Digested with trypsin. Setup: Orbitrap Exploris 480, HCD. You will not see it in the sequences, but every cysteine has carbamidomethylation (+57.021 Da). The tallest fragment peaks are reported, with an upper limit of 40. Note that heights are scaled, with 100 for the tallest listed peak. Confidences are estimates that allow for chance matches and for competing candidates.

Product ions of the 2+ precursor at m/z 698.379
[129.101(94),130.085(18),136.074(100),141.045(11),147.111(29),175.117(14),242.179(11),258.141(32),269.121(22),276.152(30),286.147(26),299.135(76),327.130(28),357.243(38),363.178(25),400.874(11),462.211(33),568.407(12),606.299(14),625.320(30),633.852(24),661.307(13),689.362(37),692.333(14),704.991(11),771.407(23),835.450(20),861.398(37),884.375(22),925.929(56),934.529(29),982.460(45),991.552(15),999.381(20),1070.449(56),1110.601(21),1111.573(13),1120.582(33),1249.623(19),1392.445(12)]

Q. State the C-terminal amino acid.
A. Lysine, K.

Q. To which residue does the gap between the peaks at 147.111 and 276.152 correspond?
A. Observed 129.041, residue mass 129.043, matched to glutamate (E).

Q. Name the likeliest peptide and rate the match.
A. ERPLEPLVGEEK
Match confidence: 99%

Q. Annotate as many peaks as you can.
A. 147.111 y1, 276.152 y2, 462.211 y4, 771.407 y7, 1110.601 y10, 633.852 y11++, 286.147 b2, 625.320 b5, 835.450 b7, 934.529 b8, 991.552 b9, 1120.582 b10, 1249.623 b11, 129.101 y1-H2O, 130.085 y1-NH3, 258.141 y2-H2O, 269.121 b2-NH3, 689.362 prec-H2O++

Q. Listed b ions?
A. b2, b5, b7, b8, b9, b10 and b11.

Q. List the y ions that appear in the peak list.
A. y1, y2, y4, y7, y10 and y11.

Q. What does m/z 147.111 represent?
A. mz=147.111; ion=y1; description=the last residue (K), charge 1+

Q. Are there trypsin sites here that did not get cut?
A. Count: 0.